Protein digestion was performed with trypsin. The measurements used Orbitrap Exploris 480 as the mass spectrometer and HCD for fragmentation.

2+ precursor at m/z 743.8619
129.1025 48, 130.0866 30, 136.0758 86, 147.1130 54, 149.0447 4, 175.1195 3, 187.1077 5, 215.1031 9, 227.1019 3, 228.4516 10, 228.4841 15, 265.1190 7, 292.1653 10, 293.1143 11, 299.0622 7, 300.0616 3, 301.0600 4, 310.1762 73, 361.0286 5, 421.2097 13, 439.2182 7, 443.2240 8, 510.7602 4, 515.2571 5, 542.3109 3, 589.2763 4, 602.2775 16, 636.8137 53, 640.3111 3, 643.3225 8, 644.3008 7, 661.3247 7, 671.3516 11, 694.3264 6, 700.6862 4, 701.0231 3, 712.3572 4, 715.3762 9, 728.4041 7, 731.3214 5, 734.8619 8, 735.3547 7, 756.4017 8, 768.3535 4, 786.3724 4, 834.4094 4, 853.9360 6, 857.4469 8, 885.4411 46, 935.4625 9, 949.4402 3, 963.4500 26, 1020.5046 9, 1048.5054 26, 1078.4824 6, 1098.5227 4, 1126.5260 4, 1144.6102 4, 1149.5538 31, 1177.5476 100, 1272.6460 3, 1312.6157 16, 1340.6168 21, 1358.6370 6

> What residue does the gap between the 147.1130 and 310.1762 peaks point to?
The interval measures 163.0632 and matches tyrosine (Y), residue mass 163.0633.

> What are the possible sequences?
VDSGRQIEYEYK, 0.99

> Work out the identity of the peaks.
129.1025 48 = y1-18, 130.0866 30 = y1-17, 136.0758 86 = immonium Y, 147.1130 54 = y1, 149.0447 4 = none, 175.1195 3 = none, 187.1077 5 = a2, 215.1031 9 = b2, 227.1019 3 = none, 228.4516 10 = none, 228.4841 15 = none, 265.1190 7 = internal EY-28, 292.1653 10 = y2-18, 293.1143 11 = internal EY, 299.0622 7 = none, 300.0616 3 = none, 301.0600 4 = none, 310.1762 73 = y2, 361.0286 5 = none, 421.2097 13 = y3-18, 439.2182 7 = y3, 443.2240 8 = b8^2+, 510.7602 4 = none, 515.2571 5 = b5, 542.3109 3 = none, 589.2763 4 = b10^2+, 602.2775 16 = y4, 636.8137 53 = y10^2+, 640.3111 3 = none, 643.3225 8 = b6, 644.3008 7 = none, 661.3247 7 = none, 671.3516 11 = none, 694.3264 6 = y11^2+, 700.6862 4 = none, 701.0231 3 = none, 712.3572 4 = none, 715.3762 9 = none, 728.4041 7 = a7, 731.3214 5 = y5, 734.8619 8 = parent-18^2+, 735.3547 7 = parent-17^2+, 756.4017 8 = b7, 768.3535 4 = none, 786.3724 4 = none, 834.4094 4 = none, 853.9360 6 = none, 857.4469 8 = a8, 885.4411 46 = b8, 935.4625 9 = none, 949.4402 3 = none, 963.4500 26 = none, 1020.5046 9 = a9, 1048.5054 26 = b9, 1078.4824 6 = none, 1098.5227 4 = none, 1126.5260 4 = none, 1144.6102 4 = none, 1149.5538 31 = a10, 1177.5476 100 = b10, 1272.6460 3 = none, 1312.6157 16 = a11, 1340.6168 21 = b11, 1358.6370 6 = none